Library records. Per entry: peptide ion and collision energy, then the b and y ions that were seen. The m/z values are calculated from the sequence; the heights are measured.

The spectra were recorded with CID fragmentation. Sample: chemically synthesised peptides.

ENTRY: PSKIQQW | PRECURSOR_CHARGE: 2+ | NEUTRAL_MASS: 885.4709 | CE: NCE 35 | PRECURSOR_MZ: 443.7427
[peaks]
426.271 ... 999 "b_4"
682.388 ... 808 "b_6"
205.097 ... 543 "y_1"
554.330 ... 543 "b_5"
789.425 ... 529 "y_6"
333.156 ... 514 "y_2"
702.393 ... 309 "y_5"
313.187 ... 220 "b_3"
341.698 ... 162 "b_6++"
185.092 ... 132 "b_2"
574.298 ... 73 "y_4"
351.700 ... 59 "y_5++"
277.668 ... 44 "b_5++"
395.216 ... 44 "y_6++"
461.214 ... 44 "y_3"
$$$$

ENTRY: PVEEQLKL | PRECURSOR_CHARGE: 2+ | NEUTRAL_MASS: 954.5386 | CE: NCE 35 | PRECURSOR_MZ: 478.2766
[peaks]
759.425 ... 999 "y_6"
696.356 ... 629 "b_6"
197.128 ... 270 "b_2"
858.493 ... 180 "y_7"
455.214 ... 170 "b_4"
260.197 ... 160 "y_2"
583.272 ... 150 "b_5"
630.382 ... 150 "y_5"
326.171 ... 120 "b_3"
412.729 ... 120 "b_7++"
824.451 ... 120 "b_7"
501.340 ... 70 "y_4"
373.281 ... 60 "y_3"
251.173 ... 10 "y_4++"
$$$$

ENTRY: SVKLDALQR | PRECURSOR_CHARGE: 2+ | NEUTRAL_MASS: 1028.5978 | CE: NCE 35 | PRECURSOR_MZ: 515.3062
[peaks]
422.256 ... 999 "y_7++"
715.410 ... 500 "y_6"
602.326 ... 370 "y_5"
487.299 ... 170 "y_4"
428.287 ... 150 "b_4"
843.505 ... 150 "y_7"
543.314 ... 80 "b_5"
315.203 ... 30 "b_3"
416.262 ... 30 "y_3"
471.790 ... 30 "y_8++"
175.119 ... 20 "y_1"
187.108 ... 20 "b_2"
303.178 ... 20 "y_2"
727.435 ... 20 "b_7"
855.493 ... 20 "b_8"
614.351 ... 10 "b_6"
$$$$

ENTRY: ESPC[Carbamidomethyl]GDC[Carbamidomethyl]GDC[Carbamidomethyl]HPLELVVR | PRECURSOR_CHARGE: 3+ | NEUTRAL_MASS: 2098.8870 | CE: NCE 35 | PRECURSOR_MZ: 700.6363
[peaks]
813.872 ... 999 "y_14++"
728.466 ... 571 "y_6"
942.414 ... 428 "y_16++"
785.361 ... 214 "y_13++"
561.808 ... 143 "y_9++"
647.832 ... 143 "y_11++"
893.887 ... 143 "y_15++"
$$$$

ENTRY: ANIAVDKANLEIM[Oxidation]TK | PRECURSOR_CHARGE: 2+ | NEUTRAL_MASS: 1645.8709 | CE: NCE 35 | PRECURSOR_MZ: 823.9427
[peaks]
1178.609 ... 999 "y_10"
935.487 ... 928 "y_8"
783.436 ... 856 "b_8"
1063.582 ... 714 "y_9"
508.280 ... 428 "y_4"
674.861 ... 428 "y_12++"
864.450 ... 428 "y_7"
1277.677 ... 428 "y_11"
731.403 ... 357 "y_13++"
1139.605 ... 357 "b_11"
370.208 ... 285 "b_4"
637.323 ... 285 "y_5"
1252.690 ... 285 "b_12"
1348.714 ... 285 "y_12"
299.171 ... 214 "b_3"
395.196 ... 214 "y_3"
469.277 ... 214 "b_5"
750.407 ... 214 "y_6"
1010.563 ... 214 "b_10"
584.304 ... 143 "b_6"
639.342 ... 143 "y_11++"
897.479 ... 143 "b_9"
1399.725 ... 143 "b_13"
589.808 ... 71 "y_10++"
712.399 ... 71 "b_7"
788.424 ... 71 "y_14++"
$$$$

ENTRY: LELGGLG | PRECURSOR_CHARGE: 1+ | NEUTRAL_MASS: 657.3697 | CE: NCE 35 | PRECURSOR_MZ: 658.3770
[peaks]
583.345 ... 999 "b_6"
416.250 ... 310 "y_5"
470.261 ... 210 "b_5"
356.218 ... 60 "b_3"
413.239 ... 50 "b_4"
243.134 ... 40 "b_2"
303.166 ... 30 "y_4"
545.293 ... 30 "y_6"
$$$$

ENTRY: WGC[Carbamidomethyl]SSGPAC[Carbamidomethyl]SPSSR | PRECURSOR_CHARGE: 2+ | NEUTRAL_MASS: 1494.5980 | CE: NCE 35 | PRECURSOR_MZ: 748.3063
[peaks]
918.410 ... 999 "y_9"
861.388 ... 949 "y_8"
533.268 ... 879 "y_5"
446.236 ... 609 "y_4"
1005.442 ... 519 "y_10"
693.298 ... 500 "y_6"
1092.474 ... 450 "y_11"
626.756 ... 390 "y_12++"
404.139 ... 210 "b_3"
963.345 ... 160 "b_9"
1050.377 ... 130 "b_10"
655.267 ... 100 "y_13++"
764.336 ... 90 "y_7"
635.224 ... 80 "b_6"
803.314 ... 80 "b_8"
578.203 ... 70 "b_5"
491.171 ... 60 "b_4"
382.671 ... 50 "y_7++"
1309.526 ... 50 "y_13"
244.108 ... 40 "b_2"
349.183 ... 30 "y_3"
431.198 ... 30 "y_8++"
503.225 ... 30 "y_10++"
1252.505 ... 30 "y_12"
262.151 ... 20 "y_2"
459.709 ... 20 "y_9++"
546.741 ... 20 "y_11++"
732.277 ... 20 "b_7"
1234.462 ... 20 "b_12"
1321.494 ... 20 "b_13"
$$$$

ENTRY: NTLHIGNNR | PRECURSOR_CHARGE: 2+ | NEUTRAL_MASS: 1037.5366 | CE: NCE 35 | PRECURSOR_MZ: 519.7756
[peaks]
460.226 ... 999 "y_4"
710.369 ... 790 "y_6"
573.310 ... 660 "y_5"
355.688 ... 500 "y_6++"
412.230 ... 403 "y_7++"
466.241 ... 370 "b_4"
579.325 ... 322 "b_5"
462.754 ... 161 "y_8++"
823.453 ... 161 "y_7"
216.098 ... 113 "b_2"
403.205 ... 97 "y_3"
329.182 ... 81 "b_3"
175.119 ... 48 "y_1"
636.346 ... 32 "b_6"
289.162 ... 16 "y_2"
750.389 ... 16 "b_7"
864.432 ... 16 "b_8"
$$$$

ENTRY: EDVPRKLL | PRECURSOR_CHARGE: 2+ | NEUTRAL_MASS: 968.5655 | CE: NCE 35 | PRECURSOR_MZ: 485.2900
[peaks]
363.255 ... 999 "y_6++"
626.435 ... 300 "y_5"
419.743 ... 230 "b_7++"
245.186 ... 130 "y_2"
313.721 ... 120 "y_5++"
420.769 ... 100 "y_7++"
725.503 ... 90 "y_6"
838.478 ... 30 "b_7"
344.145 ... 20 "b_3"
441.198 ... 20 "b_4"
529.382 ... 20 "y_4"
373.281 ... 10 "y_3"
597.299 ... 10 "b_5"
$$$$

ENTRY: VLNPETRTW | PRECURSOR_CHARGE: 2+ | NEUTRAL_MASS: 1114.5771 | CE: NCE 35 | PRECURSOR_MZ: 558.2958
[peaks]
789.389 ... 999 "y_6"
452.220 ... 749 "y_7++"
903.432 ... 480 "y_7"
327.203 ... 310 "b_3"
213.160 ... 190 "b_2"
395.198 ... 120 "y_6++"
911.495 ... 70 "b_8"
508.762 ... 60 "y_8++"
563.294 ... 50 "y_4"
456.251 ... 40 "b_8++"
462.246 ... 40 "y_3"
205.097 ... 30 "y_1"
306.145 ... 30 "y_2"
692.336 ... 30 "y_5"
810.447 ... 30 "b_7"
282.150 ... 20 "y_4++"
654.346 ... 10 "b_6"
$$$$

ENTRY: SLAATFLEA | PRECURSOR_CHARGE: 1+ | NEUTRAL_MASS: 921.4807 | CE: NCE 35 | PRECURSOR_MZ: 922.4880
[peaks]
833.440 ... 999 "b_8"
704.398 ... 528 "b_7"
591.314 ... 243 "b_6"
722.372 ... 100 "y_7"
444.245 ... 57 "b_5"
580.298 ... 57 "y_5"
479.250 ... 43 "y_4"
651.335 ... 43 "y_6"
835.456 ... 29 "y_8"
$$$$

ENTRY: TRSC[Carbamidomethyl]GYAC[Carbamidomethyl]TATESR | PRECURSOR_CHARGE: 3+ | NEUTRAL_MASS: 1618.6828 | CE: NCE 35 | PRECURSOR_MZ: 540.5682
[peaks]
529.213 ... 999 "b_9++"
564.732 ... 565 "b_10++"
492.241 ... 521 "y_4"
478.689 ... 434 "b_8++"
563.278 ... 304 "y_5"
398.674 ... 261 "b_7++"
664.326 ... 261 "y_6"
412.682 ... 174 "y_7++"
529.732 ... 174 "y_9++"
615.255 ... 174 "b_11++"
679.777 ... 174 "b_12++"
796.341 ... 174 "b_7"
262.151 ... 130 "y_2"
391.194 ... 130 "y_3"
725.304 ... 130 "b_6"
824.357 ... 130 "y_7"
363.155 ... 87 "b_6++"
448.201 ... 87 "y_8++"
332.667 ... 43 "y_6++"
723.293 ... 43 "b_13++"
895.394 ... 43 "y_8"
956.371 ... 43 "b_8"
$$$$